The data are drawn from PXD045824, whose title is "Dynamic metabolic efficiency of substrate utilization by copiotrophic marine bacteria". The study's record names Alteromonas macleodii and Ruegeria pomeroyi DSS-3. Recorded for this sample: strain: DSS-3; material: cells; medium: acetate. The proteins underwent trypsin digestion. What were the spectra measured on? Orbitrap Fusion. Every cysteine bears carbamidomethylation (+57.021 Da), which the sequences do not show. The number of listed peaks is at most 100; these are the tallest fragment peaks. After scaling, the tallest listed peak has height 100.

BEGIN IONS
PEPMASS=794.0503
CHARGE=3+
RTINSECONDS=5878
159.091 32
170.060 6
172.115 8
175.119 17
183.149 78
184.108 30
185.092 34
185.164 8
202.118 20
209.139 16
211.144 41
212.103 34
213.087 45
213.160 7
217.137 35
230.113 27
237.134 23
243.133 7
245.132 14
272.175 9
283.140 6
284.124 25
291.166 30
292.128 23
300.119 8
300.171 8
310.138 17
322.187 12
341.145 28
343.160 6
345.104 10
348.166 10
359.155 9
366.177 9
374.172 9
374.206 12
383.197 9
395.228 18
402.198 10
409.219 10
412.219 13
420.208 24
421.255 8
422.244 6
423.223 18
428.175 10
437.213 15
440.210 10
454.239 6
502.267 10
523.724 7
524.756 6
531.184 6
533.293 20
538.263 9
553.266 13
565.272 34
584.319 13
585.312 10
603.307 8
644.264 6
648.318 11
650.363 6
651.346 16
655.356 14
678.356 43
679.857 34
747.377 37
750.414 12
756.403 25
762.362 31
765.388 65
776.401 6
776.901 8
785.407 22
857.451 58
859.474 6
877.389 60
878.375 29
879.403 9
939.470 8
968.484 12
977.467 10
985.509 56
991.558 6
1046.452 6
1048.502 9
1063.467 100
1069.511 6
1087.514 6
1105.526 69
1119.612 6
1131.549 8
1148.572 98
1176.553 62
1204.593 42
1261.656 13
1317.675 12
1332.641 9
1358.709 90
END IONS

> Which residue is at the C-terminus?
Residue: lysine (K).

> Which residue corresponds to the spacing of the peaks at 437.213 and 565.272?
The interval measures 128.059 and matches glutamine (Q), residue mass 128.059.

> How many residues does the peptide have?
Residue count: 22.

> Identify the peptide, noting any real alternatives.
HVEAQLSPDAGVIWDNDLEGSK - 99%

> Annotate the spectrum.
291.166 y3 +GSK
420.208 y4 +E
533.293 y5 +L
648.318 y6 +D
762.362 y7 +N
877.389 y8 +D
1063.467 y9 +W
1176.553 y10 +I
1332.641 y12 +GV
237.134 b2 +HV
366.177 b3 +E
437.213 b4 +A
565.272 b5 +Q
283.140 b5++
678.356 b6 +L
765.388 b7 +S
383.197 b7++
977.467 b9 +PD
1048.502 b10 +A
524.756 b10++
1105.526 b11 +G
553.266 b11++
1204.593 b12 +V
1317.675 b13 +I
402.198 y4-H2O
523.724 y9-NH3++
348.166 b3-H2O
747.377 b7-H2O
1087.514 b11-H2O
209.139 a2
409.219 a4
650.363 a6
284.124 int. PDA
300.119 int. SPD
341.145 int. PDAG
343.160 int. NDL
345.104 int. DND
440.210 int. PDAGV
531.184 int. WDND
159.091 imm. W
Probable co-eluting peptide: QTPIYQTTAYVFR, charge 2, m/z 794.41; its peaks: y1 175.119, b2 230.113, y2 322.187, y3 421.255, y4 584.319, y5 655.356, y6 756.403, y7 857.451, y8 985.509, y9 1148.572, y10 1261.656, y11 1358.709